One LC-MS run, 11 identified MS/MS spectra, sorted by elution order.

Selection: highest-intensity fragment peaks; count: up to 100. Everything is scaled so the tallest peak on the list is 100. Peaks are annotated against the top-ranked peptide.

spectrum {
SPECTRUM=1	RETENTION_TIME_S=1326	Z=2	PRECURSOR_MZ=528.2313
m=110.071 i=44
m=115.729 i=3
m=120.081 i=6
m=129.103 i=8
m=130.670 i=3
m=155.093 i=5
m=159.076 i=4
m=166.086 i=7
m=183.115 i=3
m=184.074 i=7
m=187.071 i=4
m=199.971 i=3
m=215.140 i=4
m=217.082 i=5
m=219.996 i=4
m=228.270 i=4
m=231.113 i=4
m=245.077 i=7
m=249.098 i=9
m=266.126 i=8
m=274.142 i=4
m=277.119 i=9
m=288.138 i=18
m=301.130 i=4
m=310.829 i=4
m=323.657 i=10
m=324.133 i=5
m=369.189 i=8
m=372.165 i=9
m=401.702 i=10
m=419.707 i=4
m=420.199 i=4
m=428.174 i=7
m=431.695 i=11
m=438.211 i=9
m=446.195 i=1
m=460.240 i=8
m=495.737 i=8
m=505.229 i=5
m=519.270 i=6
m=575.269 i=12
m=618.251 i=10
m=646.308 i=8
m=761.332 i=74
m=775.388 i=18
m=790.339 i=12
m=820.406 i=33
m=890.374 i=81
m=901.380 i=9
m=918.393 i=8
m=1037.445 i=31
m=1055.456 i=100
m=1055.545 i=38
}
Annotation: 166.086: y1, 618.251: y5, 790.339: y7, 918.393: y8, 266.126: b2, 438.211: b4, 575.269: b5, 288.138: b5^2, 646.308: b6, 323.657: b6^2, 761.332: b7, 890.374: b8, 277.119: y2-H2O, 249.098: b2-NH3, 420.199: b4-H2O, 372.165: b7-H2O^2, 1055.456: precursor, 159.076: internal AD-CO, 187.071: internal AD, 217.082: internal DE-CO, 245.077: internal DE, 324.133: internal HAD, 110.071: immonium H, 120.081: immonium F
Peptide: HQTAHADEF (0.99)
Theoretical neutral mass: 1054.4468 Da
Cleavages seen: 7 of 8

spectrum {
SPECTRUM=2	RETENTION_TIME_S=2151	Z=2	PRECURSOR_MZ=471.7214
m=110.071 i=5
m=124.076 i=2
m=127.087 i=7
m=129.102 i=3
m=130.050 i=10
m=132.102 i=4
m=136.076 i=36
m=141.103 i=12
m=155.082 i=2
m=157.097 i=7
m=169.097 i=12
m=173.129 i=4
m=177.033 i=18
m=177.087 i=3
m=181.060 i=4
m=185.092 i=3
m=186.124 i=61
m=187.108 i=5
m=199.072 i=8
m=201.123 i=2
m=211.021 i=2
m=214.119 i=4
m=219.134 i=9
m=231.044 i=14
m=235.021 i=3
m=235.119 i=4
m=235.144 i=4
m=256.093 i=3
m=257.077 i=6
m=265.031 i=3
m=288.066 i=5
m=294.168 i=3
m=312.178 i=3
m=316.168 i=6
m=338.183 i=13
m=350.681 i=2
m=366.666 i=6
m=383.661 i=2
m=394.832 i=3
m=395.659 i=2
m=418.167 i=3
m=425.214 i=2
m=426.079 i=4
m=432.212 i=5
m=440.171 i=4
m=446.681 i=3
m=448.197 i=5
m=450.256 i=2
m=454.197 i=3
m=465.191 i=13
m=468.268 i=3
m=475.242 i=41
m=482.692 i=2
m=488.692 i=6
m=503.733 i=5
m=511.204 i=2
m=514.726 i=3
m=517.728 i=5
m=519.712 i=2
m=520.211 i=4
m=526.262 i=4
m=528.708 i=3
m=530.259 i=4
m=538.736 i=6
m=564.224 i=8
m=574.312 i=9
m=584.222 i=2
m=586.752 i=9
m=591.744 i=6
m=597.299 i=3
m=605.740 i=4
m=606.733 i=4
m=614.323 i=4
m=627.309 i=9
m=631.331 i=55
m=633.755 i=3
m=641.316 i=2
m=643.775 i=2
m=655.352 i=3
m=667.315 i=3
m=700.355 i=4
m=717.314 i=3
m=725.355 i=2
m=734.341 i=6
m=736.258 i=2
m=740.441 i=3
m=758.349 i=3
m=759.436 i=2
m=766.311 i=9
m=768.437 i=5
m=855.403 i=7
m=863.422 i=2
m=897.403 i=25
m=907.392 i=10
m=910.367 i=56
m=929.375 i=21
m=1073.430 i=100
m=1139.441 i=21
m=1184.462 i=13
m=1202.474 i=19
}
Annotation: 132.102: y1, 219.134: y2, 530.259: y5, 627.309: y6, 758.349: y7, 855.403: y8, 185.092: b2, 201.123: y2-H2O, 157.097: a2, 110.071: immonium H
Peptide: SPMPHSSSI (0.90)
Theoretical neutral mass: 941.4277 Da
Cleavages seen: 6 of 8

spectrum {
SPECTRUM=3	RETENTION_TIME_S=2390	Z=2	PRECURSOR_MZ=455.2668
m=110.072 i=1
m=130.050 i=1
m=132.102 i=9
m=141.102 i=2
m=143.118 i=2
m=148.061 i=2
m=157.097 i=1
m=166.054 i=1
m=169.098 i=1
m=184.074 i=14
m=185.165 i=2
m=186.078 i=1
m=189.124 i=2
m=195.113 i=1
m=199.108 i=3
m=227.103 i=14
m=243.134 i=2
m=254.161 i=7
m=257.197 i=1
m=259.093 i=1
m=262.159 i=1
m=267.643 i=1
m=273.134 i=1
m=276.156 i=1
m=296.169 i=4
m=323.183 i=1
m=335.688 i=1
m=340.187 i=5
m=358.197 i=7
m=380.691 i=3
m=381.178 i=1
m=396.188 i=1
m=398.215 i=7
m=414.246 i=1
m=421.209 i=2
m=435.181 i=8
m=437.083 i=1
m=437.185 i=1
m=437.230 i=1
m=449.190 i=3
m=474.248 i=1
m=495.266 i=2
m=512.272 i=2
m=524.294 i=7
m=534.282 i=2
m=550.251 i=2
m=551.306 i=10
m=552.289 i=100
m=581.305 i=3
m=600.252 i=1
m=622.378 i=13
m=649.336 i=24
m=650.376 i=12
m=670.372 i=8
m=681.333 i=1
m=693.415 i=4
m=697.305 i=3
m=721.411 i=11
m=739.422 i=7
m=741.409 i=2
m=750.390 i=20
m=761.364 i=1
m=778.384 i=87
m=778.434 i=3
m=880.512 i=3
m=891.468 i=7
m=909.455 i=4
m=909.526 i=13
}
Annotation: 132.102: y1, 189.124: y2, 739.422: y7, 414.246: b4, 551.306: b5, 276.156: b5^2, 650.376: b6, 721.411: b7, 778.434: b8, 534.282: b5-NH3, 267.643: b5-NH3^2, 143.118: a2, 622.378: a6, 693.415: a7, 909.526: precursor, 110.072: immonium H
Peptide: GLSRHVAGL (0.90)
Theoretical neutral mass: 908.5192 Da
Cleavages seen: 6 of 8
Probably mixed in: RPSGPGPEL [z=2] - 254.161: b2, 358.197: y3, 398.215: b4, 495.266: b5, 512.272: y5, 552.289: b6, 778.384: b8

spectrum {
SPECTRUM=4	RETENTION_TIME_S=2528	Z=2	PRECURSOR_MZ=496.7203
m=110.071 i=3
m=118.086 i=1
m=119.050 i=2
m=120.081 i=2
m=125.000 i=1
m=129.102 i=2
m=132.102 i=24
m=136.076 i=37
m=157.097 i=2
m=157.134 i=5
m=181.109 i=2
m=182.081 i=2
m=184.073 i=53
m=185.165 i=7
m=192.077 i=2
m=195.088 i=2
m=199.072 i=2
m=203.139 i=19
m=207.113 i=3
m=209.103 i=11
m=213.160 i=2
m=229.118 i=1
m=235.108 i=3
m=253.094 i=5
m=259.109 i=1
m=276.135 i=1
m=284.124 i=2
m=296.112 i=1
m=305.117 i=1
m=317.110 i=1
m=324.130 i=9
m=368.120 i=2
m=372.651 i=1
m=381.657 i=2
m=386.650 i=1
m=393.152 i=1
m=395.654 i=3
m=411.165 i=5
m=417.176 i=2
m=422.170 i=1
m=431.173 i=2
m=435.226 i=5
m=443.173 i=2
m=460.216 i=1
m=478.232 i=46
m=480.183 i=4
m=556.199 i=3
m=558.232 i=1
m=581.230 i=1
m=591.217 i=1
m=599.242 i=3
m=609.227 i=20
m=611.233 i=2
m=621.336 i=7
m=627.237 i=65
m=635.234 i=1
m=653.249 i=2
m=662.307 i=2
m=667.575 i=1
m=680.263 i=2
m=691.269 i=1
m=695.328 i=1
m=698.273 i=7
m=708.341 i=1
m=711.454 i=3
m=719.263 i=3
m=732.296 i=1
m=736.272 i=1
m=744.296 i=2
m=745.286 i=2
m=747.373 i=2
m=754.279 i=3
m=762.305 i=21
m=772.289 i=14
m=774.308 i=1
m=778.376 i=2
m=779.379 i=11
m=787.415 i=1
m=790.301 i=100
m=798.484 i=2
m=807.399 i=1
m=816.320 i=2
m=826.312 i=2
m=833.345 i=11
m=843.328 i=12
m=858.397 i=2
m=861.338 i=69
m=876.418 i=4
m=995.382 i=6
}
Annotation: 132.102: y1, 203.139: y2, 209.103: b2, 324.130: b3, 411.165: b4, 627.237: b6, 790.301: b7, 395.654: b7^2, 861.338: b8, 431.173: b8^2, 393.152: b4-H2O, 480.183: b5-H2O, 609.227: b6-H2O, 305.117: b6-H2O^2, 772.289: b7-H2O, 386.650: b7-H2O^2, 843.328: b8-H2O, 422.170: b8-H2O^2, 181.109: a2, 599.242: a6, 762.305: a7, 833.345: a8, 207.113: internal YA-CO, 235.108: internal YA, 253.094: internal HD, 110.071: immonium H, 136.076: immonium Y
Peptide: AHDSSEYAI (0.99)
Theoretical neutral mass: 991.4247 Da
Cleavages seen: 6 of 8

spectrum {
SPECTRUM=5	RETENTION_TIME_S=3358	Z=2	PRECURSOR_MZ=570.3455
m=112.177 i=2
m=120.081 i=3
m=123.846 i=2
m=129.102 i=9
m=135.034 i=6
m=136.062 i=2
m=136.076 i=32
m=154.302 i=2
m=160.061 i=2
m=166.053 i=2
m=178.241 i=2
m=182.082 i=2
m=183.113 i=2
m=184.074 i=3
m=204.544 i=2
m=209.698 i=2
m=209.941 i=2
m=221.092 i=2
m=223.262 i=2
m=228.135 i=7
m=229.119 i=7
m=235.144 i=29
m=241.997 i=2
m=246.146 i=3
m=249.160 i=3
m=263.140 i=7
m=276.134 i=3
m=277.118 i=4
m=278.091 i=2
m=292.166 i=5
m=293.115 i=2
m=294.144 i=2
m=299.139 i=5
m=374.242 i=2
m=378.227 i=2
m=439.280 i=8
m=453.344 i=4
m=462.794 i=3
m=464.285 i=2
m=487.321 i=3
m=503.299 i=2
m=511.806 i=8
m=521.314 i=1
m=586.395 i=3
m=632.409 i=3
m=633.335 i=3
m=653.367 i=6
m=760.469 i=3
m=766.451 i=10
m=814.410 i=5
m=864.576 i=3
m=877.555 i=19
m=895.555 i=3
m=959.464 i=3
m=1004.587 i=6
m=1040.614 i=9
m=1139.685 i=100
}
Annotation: 246.146: y2, 374.242: y3, 487.321: y4, 586.395: y5, 877.555: y7, 439.280: y7^2, 263.140: b2, 653.367: b5, 766.451: b6, 511.806: b8^2, 228.135: y2-H2O, 229.119: y2-NH3, 1004.587: b8-H2O, 503.299: b8-NH3^2, 235.144: a2, 1139.685: precursor, 136.076: immonium Y
Peptide: YVYKVLKQV (0.99)
Theoretical neutral mass: 1138.6750 Da
Cleavages seen: 6 of 8

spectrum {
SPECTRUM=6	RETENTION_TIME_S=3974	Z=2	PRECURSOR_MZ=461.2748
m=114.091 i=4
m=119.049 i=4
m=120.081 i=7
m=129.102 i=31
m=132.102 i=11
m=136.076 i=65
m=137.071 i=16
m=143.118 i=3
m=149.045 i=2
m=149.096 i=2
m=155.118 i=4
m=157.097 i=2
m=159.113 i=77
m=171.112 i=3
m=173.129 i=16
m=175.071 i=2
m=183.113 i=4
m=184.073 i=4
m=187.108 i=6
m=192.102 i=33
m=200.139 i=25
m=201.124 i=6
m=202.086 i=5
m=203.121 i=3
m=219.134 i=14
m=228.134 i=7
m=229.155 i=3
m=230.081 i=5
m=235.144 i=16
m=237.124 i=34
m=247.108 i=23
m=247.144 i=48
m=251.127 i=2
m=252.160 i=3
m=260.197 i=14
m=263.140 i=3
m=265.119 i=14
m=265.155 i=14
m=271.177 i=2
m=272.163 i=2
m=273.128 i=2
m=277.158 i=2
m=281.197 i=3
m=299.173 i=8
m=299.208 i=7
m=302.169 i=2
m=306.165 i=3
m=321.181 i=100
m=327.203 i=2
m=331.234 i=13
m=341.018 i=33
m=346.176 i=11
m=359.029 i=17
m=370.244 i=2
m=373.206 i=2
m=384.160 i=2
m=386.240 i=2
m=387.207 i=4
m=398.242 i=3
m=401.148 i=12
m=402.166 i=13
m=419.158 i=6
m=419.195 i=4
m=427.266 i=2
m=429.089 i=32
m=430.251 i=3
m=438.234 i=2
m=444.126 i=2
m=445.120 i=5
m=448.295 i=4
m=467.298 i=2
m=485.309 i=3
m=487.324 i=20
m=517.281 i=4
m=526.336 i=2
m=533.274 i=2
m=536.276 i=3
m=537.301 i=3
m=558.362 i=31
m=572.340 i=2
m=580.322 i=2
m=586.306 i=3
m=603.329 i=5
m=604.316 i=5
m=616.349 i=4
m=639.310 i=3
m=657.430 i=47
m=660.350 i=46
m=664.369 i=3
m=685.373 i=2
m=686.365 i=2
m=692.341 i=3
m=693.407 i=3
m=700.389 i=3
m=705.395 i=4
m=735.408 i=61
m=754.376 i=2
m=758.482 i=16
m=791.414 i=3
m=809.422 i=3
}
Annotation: 132.102: y1, 260.197: y2, 331.234: y3, 487.324: y5, 558.362: y6, 657.430: y7, 758.482: y8, 265.119: b2, 114.091: y1-H2O, 247.108: b2-H2O, 346.176: b3-H2O, 237.124: a2, 228.134: internal VAG, 272.163: internal TVA, 299.173: internal AGVA, 299.208: internal VAK, 327.203: internal VAGV, 136.076: immonium Y
Peptide: YTVAGVAKL (0.99)
Theoretical neutral mass: 920.5331 Da
Cleavages seen: 7 of 8
Probably mixed in: SVAKVMSSL [z=2] - 187.108: b2, 219.134: y2, 306.165: y3, 386.240: b4, 485.309: b5, 536.276: y5, 616.349: b6, 664.369: y6, 735.408: y7

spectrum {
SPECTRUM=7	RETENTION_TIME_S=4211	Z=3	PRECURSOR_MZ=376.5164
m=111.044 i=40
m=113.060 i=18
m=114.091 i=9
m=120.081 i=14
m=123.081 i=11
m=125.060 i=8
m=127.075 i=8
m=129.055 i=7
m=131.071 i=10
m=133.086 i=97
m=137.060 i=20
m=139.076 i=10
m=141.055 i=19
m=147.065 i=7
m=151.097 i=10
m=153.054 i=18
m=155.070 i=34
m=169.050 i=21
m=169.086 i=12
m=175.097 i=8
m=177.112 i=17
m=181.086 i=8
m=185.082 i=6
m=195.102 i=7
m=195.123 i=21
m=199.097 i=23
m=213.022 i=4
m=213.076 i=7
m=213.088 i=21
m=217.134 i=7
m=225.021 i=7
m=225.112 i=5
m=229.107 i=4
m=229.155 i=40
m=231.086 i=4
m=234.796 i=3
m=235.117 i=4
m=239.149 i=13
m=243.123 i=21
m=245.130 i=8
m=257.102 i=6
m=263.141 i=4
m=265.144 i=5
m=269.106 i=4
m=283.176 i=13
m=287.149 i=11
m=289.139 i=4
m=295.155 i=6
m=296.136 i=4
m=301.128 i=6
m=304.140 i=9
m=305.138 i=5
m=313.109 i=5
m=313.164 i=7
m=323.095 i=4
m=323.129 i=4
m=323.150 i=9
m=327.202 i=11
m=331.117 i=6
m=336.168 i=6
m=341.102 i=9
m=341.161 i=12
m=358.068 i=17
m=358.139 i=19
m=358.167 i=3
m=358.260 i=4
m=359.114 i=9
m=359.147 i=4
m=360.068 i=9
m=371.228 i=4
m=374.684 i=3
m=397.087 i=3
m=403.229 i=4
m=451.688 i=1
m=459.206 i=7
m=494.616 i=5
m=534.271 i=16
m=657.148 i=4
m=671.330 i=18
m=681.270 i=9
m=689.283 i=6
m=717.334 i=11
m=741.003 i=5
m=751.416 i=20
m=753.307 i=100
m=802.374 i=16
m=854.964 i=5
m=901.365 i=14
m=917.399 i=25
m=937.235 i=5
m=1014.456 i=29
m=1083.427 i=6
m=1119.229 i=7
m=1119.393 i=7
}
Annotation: 403.229: y3, 534.271: y4, 671.330: y5, 336.168: y5^2, 802.374: y6, 917.399: y7, 459.206: y7^2, 1014.456: y8, 114.091: y1-H2O
Peptide: LPDMHMRDL (0.90)
Theoretical neutral mass: 1126.5263 Da
Cleavages seen: 6 of 8

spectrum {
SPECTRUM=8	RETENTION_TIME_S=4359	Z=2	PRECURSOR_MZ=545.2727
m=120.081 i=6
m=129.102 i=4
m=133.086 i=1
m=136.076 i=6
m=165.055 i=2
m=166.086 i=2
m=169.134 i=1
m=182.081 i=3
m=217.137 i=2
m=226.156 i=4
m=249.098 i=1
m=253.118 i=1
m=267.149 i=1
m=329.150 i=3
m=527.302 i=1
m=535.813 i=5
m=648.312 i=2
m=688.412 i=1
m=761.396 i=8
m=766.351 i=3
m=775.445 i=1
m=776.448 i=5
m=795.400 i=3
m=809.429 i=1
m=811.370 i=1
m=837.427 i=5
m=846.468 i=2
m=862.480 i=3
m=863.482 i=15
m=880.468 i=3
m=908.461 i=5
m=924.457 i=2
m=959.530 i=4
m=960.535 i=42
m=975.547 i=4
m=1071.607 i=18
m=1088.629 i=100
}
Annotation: 166.086: y1, 329.150: y2, 249.098: b2, 648.312: b6, 761.396: b7, 924.457: b8, 120.081: immonium F, 136.076: immonium Y
Peptide: (-17.03)-QHEKAALYF (0.85)
Theoretical neutral mass: 1088.5291 Da
Cleavages seen: 4 of 8
Probably mixed in: KPSSWLRTL [z=2] - 226.156: b2, 688.412: y5, 775.445: y6, 862.480: y7, 959.530: y8

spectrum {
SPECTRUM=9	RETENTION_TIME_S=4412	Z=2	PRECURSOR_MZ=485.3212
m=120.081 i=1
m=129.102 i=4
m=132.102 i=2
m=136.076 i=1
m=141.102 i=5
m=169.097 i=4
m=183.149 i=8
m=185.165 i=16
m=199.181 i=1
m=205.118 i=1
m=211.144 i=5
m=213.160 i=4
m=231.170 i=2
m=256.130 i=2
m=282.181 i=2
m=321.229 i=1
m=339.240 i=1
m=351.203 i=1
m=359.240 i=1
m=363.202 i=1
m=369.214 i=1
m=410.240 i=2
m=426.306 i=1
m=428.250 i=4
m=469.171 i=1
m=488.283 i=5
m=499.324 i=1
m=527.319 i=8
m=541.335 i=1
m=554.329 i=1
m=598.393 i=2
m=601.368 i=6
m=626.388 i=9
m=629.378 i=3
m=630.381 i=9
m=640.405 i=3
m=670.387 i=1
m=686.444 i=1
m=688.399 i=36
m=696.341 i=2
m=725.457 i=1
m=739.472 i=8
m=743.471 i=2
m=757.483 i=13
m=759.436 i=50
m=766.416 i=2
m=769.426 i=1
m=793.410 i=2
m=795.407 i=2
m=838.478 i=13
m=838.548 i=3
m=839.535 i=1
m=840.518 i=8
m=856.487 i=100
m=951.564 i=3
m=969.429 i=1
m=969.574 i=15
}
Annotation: 132.102: y1, 231.170: y2, 686.444: y6, 757.483: y7, 213.160: b2, 541.335: b5, 640.405: b6, 739.472: b7, 838.548: b8, 185.165: a2
Peptide: LVAEKVVVI (0.90)
Theoretical neutral mass: 968.6270 Da
Cleavages seen: 6 of 8
Probably mixed in: LPASLERAL [z=2] - 211.144: b2, 282.181: b3, 359.240: y3, 369.214: b4, 488.283: y4, 601.368: y5, 688.399: y6, 759.436: y7, 838.478: b8, 856.487: y8

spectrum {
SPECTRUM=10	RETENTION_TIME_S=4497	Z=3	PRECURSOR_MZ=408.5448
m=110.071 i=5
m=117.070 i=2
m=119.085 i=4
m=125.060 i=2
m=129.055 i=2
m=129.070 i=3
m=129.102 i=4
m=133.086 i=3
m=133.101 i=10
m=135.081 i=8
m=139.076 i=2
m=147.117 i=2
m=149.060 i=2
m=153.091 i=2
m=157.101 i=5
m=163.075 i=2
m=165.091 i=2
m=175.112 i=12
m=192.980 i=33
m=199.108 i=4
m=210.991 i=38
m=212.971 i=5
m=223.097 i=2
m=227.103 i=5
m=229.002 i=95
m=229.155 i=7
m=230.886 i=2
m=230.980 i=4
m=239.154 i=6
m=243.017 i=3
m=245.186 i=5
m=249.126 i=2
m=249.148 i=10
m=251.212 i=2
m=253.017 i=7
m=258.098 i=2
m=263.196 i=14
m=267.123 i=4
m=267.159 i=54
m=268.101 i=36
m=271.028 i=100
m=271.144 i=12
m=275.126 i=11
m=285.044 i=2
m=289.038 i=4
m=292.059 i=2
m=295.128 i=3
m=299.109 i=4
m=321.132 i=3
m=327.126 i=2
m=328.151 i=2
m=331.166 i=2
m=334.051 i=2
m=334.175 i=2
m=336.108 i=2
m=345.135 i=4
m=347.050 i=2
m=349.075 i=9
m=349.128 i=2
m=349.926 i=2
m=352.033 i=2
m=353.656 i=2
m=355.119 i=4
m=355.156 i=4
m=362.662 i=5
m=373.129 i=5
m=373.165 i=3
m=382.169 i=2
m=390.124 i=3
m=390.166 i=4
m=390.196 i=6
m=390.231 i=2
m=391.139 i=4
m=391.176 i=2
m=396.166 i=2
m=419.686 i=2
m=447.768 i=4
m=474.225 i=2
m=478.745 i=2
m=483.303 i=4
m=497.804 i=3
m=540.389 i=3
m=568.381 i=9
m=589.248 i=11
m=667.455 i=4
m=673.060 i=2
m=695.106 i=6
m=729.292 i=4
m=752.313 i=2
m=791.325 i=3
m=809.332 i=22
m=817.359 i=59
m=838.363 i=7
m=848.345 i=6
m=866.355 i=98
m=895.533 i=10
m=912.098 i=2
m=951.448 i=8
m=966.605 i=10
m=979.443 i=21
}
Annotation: 245.186: y2, 275.126: b2, 474.225: b4, 589.248: b5, 295.128: b5^2, 752.313: b6, 809.332: b7, 866.355: b8, 979.443: b9, 328.151: b3-H2O, 791.325: b7-H2O, 396.166: b7-H2O^2, 848.345: b8-H2O, 838.363: a8, 951.448: a9, 110.071: immonium H
Peptide: HHAQDYGGLLL (0.99)
Theoretical neutral mass: 1222.6095 Da
Cleavages seen: 7 of 10

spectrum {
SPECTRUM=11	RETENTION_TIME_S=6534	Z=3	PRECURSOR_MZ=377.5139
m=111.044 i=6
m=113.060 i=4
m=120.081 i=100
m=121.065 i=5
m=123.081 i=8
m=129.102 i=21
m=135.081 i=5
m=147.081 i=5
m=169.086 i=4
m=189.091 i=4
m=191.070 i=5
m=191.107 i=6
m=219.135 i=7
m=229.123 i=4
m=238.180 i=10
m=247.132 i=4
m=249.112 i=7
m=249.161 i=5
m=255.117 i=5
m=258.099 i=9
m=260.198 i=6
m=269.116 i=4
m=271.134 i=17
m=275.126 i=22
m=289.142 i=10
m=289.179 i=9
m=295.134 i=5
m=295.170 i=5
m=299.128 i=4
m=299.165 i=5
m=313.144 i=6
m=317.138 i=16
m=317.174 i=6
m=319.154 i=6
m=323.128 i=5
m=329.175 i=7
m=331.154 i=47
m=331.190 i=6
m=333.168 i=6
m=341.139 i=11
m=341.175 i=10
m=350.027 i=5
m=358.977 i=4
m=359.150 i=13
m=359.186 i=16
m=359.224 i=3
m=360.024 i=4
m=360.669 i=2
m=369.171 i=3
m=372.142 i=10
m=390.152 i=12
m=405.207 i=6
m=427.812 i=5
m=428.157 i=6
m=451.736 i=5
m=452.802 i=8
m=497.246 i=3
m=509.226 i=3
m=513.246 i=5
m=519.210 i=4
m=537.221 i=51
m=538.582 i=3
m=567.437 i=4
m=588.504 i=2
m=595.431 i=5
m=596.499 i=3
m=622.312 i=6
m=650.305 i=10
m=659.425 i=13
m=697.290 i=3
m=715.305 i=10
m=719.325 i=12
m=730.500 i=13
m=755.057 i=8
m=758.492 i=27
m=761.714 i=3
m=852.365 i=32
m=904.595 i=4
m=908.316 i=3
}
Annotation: 275.126: b2, 390.152: b3, 537.221: b4, 269.116: b4^2, 650.305: b5, 369.171: b6^2, 852.365: b7, 372.142: b3-H2O, 519.210: b4-H2O, 719.325: b6-H2O, 247.132: a2, 509.226: a4, 622.312: a5, 513.246: internal HDFL, 120.081: immonium F
Peptide: HHDFLSDLF (0.99)
Theoretical neutral mass: 1129.5193 Da
Cleavages seen: 6 of 8

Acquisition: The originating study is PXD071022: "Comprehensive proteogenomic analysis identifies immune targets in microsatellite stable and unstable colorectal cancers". The sample originates from Homo sapiens. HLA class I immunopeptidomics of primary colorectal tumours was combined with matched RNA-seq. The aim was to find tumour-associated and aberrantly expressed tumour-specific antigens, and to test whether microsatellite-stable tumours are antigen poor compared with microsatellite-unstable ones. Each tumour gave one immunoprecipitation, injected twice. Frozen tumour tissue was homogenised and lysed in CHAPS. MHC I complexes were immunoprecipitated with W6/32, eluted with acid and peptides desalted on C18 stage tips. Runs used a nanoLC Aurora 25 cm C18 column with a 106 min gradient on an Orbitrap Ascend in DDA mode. Experimental condition: material: primary tumor tissue (colon); clinical group: colorectal adenocarcinoma; extract: HLA class I peptides (W6/32 immunoprecipitation). The workflow contained no protease digestion step. For these measurements the instrument was Orbitrap Ascend.